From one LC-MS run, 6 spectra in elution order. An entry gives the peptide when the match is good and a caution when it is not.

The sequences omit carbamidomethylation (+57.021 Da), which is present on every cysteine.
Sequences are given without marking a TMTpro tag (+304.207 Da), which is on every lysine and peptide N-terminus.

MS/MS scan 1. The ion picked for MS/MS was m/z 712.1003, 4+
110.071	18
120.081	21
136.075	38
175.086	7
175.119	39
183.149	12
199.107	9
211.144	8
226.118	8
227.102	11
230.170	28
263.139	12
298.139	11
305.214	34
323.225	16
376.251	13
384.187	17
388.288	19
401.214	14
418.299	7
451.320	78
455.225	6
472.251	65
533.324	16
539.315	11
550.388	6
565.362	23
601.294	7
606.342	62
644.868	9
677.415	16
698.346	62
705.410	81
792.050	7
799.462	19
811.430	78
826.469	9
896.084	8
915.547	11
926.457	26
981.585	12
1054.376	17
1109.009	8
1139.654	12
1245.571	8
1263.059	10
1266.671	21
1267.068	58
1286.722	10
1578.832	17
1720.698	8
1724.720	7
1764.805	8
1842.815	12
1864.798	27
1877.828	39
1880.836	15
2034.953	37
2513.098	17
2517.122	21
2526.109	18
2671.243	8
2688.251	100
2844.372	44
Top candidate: KEDGTFYEFGDDIPEAPER with a sodium ion in place of a proton (+21.982 Da) (unlocalised), probability 90%
Precursor neutral mass: 2844.372 Da
Ions assigned: 120.081 [imm(F)], 136.075 [imm(Y)], 175.119 [y1], 298.139 [internal PEA], 305.214 [tag ion], 384.187 [y3-NH3], 401.214 [y3], 455.225 [y4-NH3], 472.251 [y4], 601.294 [y5], 698.346 [y6], 811.430 [y7], 926.457 [y8], 981.585 [b3], 1139.654 [b5], 1245.571 [y11], 1286.722 [b6], 1864.798 [y16], 2034.953 [b12], 2671.243 [b18]

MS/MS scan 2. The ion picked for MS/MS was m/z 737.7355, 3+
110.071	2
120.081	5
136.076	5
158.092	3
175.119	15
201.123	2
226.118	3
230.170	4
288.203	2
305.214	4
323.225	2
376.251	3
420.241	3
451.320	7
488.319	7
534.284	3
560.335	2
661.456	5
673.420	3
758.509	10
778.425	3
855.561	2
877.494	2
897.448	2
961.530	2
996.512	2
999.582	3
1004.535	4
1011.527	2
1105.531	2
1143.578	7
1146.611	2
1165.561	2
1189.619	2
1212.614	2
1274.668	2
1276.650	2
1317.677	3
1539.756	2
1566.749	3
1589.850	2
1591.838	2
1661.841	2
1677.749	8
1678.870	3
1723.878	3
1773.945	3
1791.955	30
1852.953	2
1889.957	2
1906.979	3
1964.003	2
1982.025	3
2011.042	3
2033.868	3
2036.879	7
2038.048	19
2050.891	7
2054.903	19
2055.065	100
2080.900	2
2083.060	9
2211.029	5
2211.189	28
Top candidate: not identified
Precursor neutral mass: 2210.185 Da

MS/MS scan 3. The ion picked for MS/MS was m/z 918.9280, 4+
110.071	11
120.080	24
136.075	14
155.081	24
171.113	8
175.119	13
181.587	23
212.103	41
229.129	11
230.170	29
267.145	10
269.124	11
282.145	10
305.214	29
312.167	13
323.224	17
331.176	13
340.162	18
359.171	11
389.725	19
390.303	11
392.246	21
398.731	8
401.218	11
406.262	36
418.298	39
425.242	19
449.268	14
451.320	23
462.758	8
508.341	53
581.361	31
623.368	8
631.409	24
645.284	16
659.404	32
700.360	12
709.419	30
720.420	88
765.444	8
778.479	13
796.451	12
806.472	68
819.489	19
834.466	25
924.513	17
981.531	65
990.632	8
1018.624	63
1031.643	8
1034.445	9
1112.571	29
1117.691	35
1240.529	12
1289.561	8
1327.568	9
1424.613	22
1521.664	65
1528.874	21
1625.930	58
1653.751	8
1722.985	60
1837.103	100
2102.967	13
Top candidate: LYQSAGGMPGGMPGGFPGGGAPPSGGASSGPTIEEVD with a sodium ion in place of a proton (+21.982 Da) (unlocalised), probability 40% / something unlisted, probability 60%
Precursor neutral mass: 3671.683 Da
Ions assigned: 120.080 [imm(F)], 136.075 [imm(Y)], 212.103 [internal PGG], 269.124 [internal PGGG], 282.145 [internal PPS], 305.214 [tag ion], 340.162 [internal PGGGA], 359.171 [internal PGGF], 390.303 [a1], 418.298 [b1], 581.361 [b2], 709.419 [b3], 796.451 [b4], 924.513 [b6], 981.531 [b7], 1112.571 [b8], 1240.529 [y13], 1327.568 [y14], 1424.613 [y15], 1521.664 [y16]

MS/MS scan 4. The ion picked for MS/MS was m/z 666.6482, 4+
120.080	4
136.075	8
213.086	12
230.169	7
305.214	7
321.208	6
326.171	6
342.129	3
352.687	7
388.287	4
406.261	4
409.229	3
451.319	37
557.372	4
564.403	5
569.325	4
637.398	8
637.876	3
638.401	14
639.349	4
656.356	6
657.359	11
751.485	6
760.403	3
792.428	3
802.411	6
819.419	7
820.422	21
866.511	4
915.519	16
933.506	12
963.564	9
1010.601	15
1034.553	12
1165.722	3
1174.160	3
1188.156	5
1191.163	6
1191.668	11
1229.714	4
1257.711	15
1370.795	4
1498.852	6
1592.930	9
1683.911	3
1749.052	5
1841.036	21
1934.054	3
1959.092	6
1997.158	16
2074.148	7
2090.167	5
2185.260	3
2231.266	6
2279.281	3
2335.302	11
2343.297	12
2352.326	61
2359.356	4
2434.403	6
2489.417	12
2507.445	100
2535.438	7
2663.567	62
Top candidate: no reliable match
Precursor neutral mass: 2662.564 Da

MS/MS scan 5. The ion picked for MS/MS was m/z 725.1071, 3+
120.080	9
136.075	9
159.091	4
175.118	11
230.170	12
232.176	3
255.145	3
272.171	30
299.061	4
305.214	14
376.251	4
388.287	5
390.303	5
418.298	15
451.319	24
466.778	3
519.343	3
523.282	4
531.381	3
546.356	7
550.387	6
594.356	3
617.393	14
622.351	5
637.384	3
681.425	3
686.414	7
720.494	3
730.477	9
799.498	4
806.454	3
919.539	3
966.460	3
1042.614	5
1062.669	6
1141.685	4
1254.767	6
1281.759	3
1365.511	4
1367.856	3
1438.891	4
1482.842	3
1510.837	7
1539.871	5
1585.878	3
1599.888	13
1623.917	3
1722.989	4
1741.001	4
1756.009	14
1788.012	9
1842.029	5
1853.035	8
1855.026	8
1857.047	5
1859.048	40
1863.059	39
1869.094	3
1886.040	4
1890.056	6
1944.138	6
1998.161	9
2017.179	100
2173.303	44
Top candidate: none found
Precursor neutral mass: 2172.299 Da

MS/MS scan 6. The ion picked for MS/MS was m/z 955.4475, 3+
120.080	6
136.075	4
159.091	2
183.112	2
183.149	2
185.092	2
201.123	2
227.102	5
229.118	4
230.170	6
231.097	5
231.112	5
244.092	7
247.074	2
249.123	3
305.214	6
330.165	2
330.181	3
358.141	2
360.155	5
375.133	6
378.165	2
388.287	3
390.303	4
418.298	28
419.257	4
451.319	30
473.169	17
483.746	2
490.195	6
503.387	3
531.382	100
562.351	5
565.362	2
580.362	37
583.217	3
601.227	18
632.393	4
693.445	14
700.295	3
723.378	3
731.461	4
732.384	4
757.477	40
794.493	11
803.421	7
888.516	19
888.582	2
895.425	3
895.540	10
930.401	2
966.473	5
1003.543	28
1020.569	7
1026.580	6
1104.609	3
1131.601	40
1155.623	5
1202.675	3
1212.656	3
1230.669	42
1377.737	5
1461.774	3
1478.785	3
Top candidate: NPTDAYLDAMMNEAPGPINFTMF, probability 55% / something unlisted, probability 45%
Precursor neutral mass: 2863.321 Da
Ions assigned: 120.080 [imm(F)], 136.075 [imm(Y)], 305.214 [tag ion], 419.257 [b1], 732.384 [b4], 803.421 [b5], 966.473 [b6]

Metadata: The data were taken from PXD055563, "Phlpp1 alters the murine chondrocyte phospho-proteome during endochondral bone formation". Sample source (organism): Mus musculus. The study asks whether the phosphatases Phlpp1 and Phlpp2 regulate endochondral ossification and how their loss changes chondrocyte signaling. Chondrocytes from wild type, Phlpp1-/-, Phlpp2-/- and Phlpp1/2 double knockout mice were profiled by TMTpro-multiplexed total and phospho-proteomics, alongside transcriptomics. The sample: material: chondrocytes; extract: total protein (unenriched); fraction: 04. Protease used: trypsin. The instrument was Orbitrap Fusion Lumos.